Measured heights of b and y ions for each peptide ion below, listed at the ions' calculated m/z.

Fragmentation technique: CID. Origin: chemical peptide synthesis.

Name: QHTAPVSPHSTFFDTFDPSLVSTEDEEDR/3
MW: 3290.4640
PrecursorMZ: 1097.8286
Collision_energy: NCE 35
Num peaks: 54
332.133 2 y5++
419.188 2 y3
438.210 2 b4
478.241 2 b9++
535.262 1 b5
540.228 2 y9++
548.231 5 y4
572.281 1 b11++
634.331 2 b6
640.286 1 y11++
663.258 10 y5
688.812 28 y12++
719.349 3 b13++
721.363 2 b7
746.326 1 y13++
776.863 3 b14++
792.301 11 y6
819.860 8 y14++
827.386 5 b15++
870.384 7 y15++
893.348 27 y7
900.921 9 b16++
927.897 4 y16++
955.474 5 b9
958.434 42 b17++
980.380 72 y8
1001.432 7 y17++
1006.961 8 b18++
1042.506 12 b10
1050.477 6 b19++
1079.449 45 y9
1125.490 4 y19++
1143.554 2 b11
1156.553 13 b21++
1169.006 5 y20++
1192.533 12 y10
1200.069 9 b22++
1237.535 7 y21++
1250.593 2 b23++
1279.565 6 y11
1286.062 10 y22++
1290.623 3 b12
1315.114 2 b24++
1329.578 9 y23++
1376.618 100 y12
1437.691 4 b13
1491.645 27 y13
1501.670 2 b27++
1552.718 1 b14
1638.713 6 y14
1653.766 2 b15
1739.761 12 y15
1854.788 2 y16
1915.861 1 b17

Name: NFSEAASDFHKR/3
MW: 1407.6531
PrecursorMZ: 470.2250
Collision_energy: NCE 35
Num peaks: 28
152.111 1 y2++
175.119 1 y1
220.640 1 y3++
262.119 10 b2
294.174 2 y4++
303.214 1 y2
349.151 1 b3
351.688 1 y5++
395.204 2 y6++
430.722 3 y7++
440.273 1 y3
466.241 1 y8++
478.193 1 b4
530.762 11 y9++
549.230 1 b5
553.731 1 b10++
574.278 100 y10++
587.341 1 y4
617.778 1 b11++
620.267 1 b6
647.812 3 y11++
702.368 1 y5
707.299 1 b7
789.400 1 y6
822.326 1 b8
860.437 1 y7
969.395 1 b9
1060.517 1 y9

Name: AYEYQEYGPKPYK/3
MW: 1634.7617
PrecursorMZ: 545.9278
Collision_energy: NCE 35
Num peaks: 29
204.118 1 y3++
235.108 10 b2
268.166 1 y4++
310.176 1 y2
316.692 1 y5++
345.203 2 y6++
364.150 3 b3
407.229 1 y3
426.734 3 y7++
491.256 3 y8++
527.214 4 b4
535.324 1 y4
555.285 3 y9++
615.277 1 b10++
632.377 1 y5
636.817 35 y10++
655.272 1 b5
663.804 1 b11++
689.398 1 y6
701.338 100 y11++
745.335 1 b12++
782.870 4 y12++
784.315 1 b6
852.461 1 y7
947.378 1 b7
981.504 1 y8
1004.400 1 b8
1109.563 1 y9
1229.547 1 b10

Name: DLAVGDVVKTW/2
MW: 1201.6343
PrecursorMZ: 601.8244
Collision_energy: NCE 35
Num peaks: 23
205.097 15 y1
229.118 23 b2
300.155 48 b3
306.145 43 y2
399.224 32 b4
434.240 43 y3
449.256 1 b9++
452.250 3 y8++
456.245 8 b5
487.769 10 y9++
499.779 3 b10++
533.308 33 y4
544.311 1 y10++
571.272 7 b6
632.377 9 y5
670.341 28 b7
747.404 14 y6
769.409 50 b8
804.425 100 y7
897.504 29 b9
903.493 26 y8
974.531 11 y9
998.552 36 b10

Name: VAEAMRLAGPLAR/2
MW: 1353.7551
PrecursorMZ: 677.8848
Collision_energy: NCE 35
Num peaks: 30
246.156 2 y2
300.155 3 b3
329.671 1 b6++
349.221 2 y7++
359.240 4 y3
371.193 4 b4
386.213 1 b7++
427.272 5 y8++
450.242 1 b9++
456.293 12 y4
492.792 4 y9++
502.233 5 b5
513.314 30 y5
528.311 100 y10++
555.310 3 b11++
584.352 31 y6
592.832 5 y11++
628.351 7 y12++
658.334 15 b6
697.436 31 y7
771.418 7 b7
842.455 22 b8
853.537 4 y8
899.477 18 b9
984.577 1 y9
996.530 1 b10
1055.614 1 y10
1109.614 14 b11
1180.651 33 b12
1184.657 1 y11

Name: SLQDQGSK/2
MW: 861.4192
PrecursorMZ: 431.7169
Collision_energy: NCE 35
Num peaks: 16
147.113 7 y1
201.123 39 b2
210.116 1 y4++
234.145 3 y2
291.166 11 y3
329.182 8 b3
331.659 35 y6++
388.201 24 y7++
419.225 13 y4
444.209 7 b4
534.252 26 y5
572.267 3 b5
629.289 2 b6
662.310 100 y6
716.321 6 b7
775.394 1 y7

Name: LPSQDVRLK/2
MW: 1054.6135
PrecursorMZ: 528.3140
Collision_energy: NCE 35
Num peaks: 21
211.144 3 b2
258.187 1 y4++
260.197 1 y2
298.176 1 b3
315.700 1 y5++
379.730 2 y6++
398.719 2 b7++
416.298 4 y3
423.246 23 y7++
426.235 2 b4
455.261 5 b8++
471.772 100 y8++
515.366 22 y4
541.262 14 b5
630.393 9 y5
640.330 1 b6
758.452 7 y6
796.431 3 b7
845.484 22 y7
909.515 3 b8
942.537 4 y8

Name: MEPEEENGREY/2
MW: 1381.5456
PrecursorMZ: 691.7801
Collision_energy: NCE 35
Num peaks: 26
261.090 4 b2
311.124 1 y2
319.648 1 y5++
358.143 1 b3
384.170 1 y6++
448.691 1 y7++
467.225 1 y3
487.186 1 b4
513.212 1 y8++
524.246 3 y4
536.722 1 b9++
561.739 100 y9++
601.243 6 b10++
616.228 1 b5
626.260 1 y10++
638.289 4 y5
745.271 1 b6
767.332 4 y6
859.314 1 b7
896.374 5 y7
916.335 1 b8
1025.417 1 y8
1072.436 2 b9
1122.470 20 y9
1201.479 1 b10
1251.512 1 y10

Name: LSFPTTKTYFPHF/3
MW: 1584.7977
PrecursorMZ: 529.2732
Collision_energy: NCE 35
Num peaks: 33
166.086 1 y1
201.123 10 b2
274.137 1 y4++
303.145 3 y2
348.192 2 b3
355.668 1 y5++
388.221 1 b7++
400.198 5 y3
406.192 1 y6++
438.745 3 b8++
445.245 1 b4
470.240 1 y7++
520.277 5 b9++
520.764 5 y8++
546.292 1 b5
547.266 7 y4
571.287 5 y9++
593.811 1 b10++
619.814 83 y10++
642.337 1 b11++
647.340 1 b6
693.348 100 y11++
710.330 8 y5
736.864 69 y12++
775.435 1 b7
811.377 3 y6
876.483 1 b8
939.472 1 y7
1039.546 1 b9
1040.520 1 y8
1141.568 1 y9
1186.614 1 b10
1238.620 1 y10

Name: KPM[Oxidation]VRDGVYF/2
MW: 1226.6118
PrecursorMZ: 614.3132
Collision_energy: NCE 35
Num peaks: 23
226.155 15 b2
314.684 2 b5++
329.150 53 y2
372.197 14 b6++
373.190 2 b3
400.708 3 b7++
428.218 3 y3
428.222 3 y7++
450.242 29 b8++
472.259 2 b4
485.239 12 y4
531.774 100 b9++
550.266 89 y9++
600.266 3 y5
628.360 4 b5
743.387 33 b6
756.367 12 y6
800.408 2 b7
855.436 22 y7
899.477 20 b8
1002.471 27 y8
1062.540 6 b9
1099.524 64 y9

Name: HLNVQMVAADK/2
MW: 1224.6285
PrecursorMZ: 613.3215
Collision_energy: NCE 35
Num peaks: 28
251.150 36 b2
252.145 4 y5++
262.140 7 y2
296.664 1 b5++
317.665 1 y6++
333.177 6 y3
362.184 1 b6++
365.193 5 b3
404.214 16 y4
411.718 5 b7++
431.229 1 y8++
447.237 1 b8++
464.262 8 b4
488.250 1 y9++
503.282 5 y5
540.269 1 b10++
544.792 1 y10++
592.320 8 b5
634.323 7 y6
723.361 8 b6
762.381 14 y7
822.429 14 b7
861.450 19 y8
893.466 10 b8
964.503 12 b9
975.493 100 y9
1079.530 13 b10
1088.577 21 y10

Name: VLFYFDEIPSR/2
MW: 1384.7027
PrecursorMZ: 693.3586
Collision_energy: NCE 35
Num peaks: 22
213.160 7 b2
262.151 1 y2
359.204 100 y3
360.228 24 b3
432.217 1 y7++
472.288 21 y4
513.748 1 y8++
523.292 12 b4
587.282 51 y9++
601.330 13 y5
643.824 5 y10++
670.360 19 b5
716.357 33 y6
785.387 9 b6
863.426 51 y7
914.429 22 b7
1026.489 42 y8
1027.514 95 b8
1124.566 2 b9
1173.557 45 y9
1211.598 1 b10
1286.642 1 y10